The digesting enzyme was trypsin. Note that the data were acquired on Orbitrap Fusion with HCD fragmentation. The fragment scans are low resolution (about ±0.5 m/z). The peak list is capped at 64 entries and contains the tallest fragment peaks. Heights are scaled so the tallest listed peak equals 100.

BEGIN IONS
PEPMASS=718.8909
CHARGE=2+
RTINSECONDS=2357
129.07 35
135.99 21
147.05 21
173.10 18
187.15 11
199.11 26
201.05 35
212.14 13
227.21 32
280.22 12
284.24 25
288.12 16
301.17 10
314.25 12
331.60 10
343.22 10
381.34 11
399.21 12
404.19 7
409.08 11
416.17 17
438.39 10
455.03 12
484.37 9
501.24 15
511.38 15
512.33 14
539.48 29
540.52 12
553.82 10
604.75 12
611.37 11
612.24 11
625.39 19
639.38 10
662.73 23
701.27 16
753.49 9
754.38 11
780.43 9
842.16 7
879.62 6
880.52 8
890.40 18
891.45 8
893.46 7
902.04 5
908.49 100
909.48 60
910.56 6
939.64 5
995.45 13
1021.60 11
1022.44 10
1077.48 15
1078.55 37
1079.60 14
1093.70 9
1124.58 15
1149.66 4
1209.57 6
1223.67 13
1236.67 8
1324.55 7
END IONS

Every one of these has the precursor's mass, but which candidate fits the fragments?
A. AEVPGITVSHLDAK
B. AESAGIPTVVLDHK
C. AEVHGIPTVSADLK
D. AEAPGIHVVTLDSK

Option B: AESAGIPTVVLDHK. The b and y ions that match come to 3 for A, 16 for B, 5 for C and 6 for D.

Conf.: near certain
Peak labels: 147.05 -> y1 | 284.24 -> y2 | 399.21 -> y3 | 611.37 -> y5 | 908.49 -> y8 | 455.03 -> y8²⁺ | 1021.60 -> y9 | 1078.55 -> y10 | 1149.66 -> y11 | 1236.67 -> y12 | 201.05 -> b2 | 288.12 -> b3 | 416.17 -> b5 | 129.07 -> y1-H2O | 173.10 -> a2 | 501.24 -> a6 | 511.38 -> y9²⁺ or b6-H2O | 909.48 -> y8 iso1 | 1079.60 -> y10 iso1